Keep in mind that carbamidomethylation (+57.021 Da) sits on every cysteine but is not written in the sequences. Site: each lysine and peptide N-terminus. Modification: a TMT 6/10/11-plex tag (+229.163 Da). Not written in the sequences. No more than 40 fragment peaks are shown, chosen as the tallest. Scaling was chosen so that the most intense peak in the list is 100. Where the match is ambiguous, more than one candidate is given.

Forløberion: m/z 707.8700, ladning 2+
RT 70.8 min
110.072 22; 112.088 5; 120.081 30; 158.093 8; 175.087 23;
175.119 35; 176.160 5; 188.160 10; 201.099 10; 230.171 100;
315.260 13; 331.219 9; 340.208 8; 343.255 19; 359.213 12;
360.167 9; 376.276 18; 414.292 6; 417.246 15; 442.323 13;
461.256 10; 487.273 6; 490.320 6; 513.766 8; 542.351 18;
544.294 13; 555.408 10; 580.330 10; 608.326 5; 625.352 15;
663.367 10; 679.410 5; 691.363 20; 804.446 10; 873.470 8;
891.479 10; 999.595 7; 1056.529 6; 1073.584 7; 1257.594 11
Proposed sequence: EQGFLSYWR
Certainty: firm
Error: +0.7 ppm; Intensity explained: 50%; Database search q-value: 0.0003; Protein: ADP/ATP translocase 4 (Slc25a31, Q3V132); Protein's organism: Mus musculus; Precursor neutral mass: 1413.725 Da; Stretches of unproven order: Y7-W8
Fragment annotation: imm R-NH3 = 112.088, imm F = 120.081, y1-NH3 = 158.093, y1 = 175.119, whole tag = 230.171, a1 = 331.219, b1 = 359.213, b2 = 487.273, b3 = 544.294, a4 = 663.367, b4 = 691.363, b5 = 804.446, b6-H2O = 873.470, b6 = 891.479, y8 = 1056.529

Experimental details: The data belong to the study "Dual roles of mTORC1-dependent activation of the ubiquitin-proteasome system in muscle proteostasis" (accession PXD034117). Taxon: Mus musculus. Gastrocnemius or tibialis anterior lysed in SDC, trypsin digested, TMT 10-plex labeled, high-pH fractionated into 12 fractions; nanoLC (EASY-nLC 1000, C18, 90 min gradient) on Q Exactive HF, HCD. The sample was digested using trypsin. Measured on Q Exactive HF.